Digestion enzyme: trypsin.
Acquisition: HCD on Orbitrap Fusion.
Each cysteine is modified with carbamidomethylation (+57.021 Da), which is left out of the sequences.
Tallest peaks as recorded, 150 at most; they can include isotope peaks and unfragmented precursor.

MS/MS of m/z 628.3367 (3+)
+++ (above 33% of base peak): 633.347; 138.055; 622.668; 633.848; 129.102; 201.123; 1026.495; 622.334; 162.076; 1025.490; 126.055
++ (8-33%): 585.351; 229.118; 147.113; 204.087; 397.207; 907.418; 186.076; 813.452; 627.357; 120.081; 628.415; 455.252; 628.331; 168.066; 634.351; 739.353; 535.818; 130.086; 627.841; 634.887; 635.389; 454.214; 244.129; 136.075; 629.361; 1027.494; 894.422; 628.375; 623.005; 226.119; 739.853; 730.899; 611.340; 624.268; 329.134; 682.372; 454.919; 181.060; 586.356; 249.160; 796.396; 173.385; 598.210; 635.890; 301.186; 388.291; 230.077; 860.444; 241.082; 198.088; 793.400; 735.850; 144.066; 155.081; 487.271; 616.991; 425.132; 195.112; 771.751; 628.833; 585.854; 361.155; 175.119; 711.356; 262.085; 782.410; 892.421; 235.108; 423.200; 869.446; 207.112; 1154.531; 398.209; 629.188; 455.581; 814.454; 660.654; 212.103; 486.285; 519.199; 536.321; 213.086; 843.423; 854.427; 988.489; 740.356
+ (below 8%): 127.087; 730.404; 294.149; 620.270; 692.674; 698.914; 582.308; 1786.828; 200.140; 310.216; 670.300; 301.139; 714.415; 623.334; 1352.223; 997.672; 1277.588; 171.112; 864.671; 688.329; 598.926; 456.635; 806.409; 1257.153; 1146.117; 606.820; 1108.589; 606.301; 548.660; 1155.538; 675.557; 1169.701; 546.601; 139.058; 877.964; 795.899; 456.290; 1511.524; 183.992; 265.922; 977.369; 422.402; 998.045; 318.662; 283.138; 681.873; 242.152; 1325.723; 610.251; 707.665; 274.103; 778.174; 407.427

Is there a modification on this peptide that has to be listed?
No modifications to list.

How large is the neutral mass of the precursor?
1881.988 Da, the result of (m/z minus 1.00728) times 3.

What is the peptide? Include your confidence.
QEDNQVVVTRPNDLKK (confident, 99%)

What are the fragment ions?
147.113	y1
388.291	y3
714.415	y6
486.285	y8²⁺
535.818	y9²⁺
1169.701	y10
585.351	y10²⁺
634.887	y11²⁺
698.914	y12²⁺
813.452	y14²⁺
877.964	y15²⁺
129.102	y1-H2O
130.086	y1-NH3
241.082	b2-NH3
598.210	b5-NH3
894.422	b8-H2O
739.353	b13-H2O²⁺
795.899	b14-H2O²⁺
796.396	b14-NH3²⁺
622.334	prec-H2O³⁺
622.668	prec-NH3³⁺
456.290	internal VVTR
536.321	y9²⁺+i
585.854	y10²⁺+i
586.356	y10²⁺+2i
623.005	prec-NH3³⁺+i
623.334	prec-NH3³⁺+2i
635.389	y11²⁺+i
635.890	y11²⁺+2i
739.853	b13-H2O²⁺+i
740.356	b13-H2O²⁺+2i

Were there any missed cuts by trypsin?
missed=1; after K15.

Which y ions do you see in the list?
y1, y3, y6, y8, y9, y10, y11, y12, y14 and y15.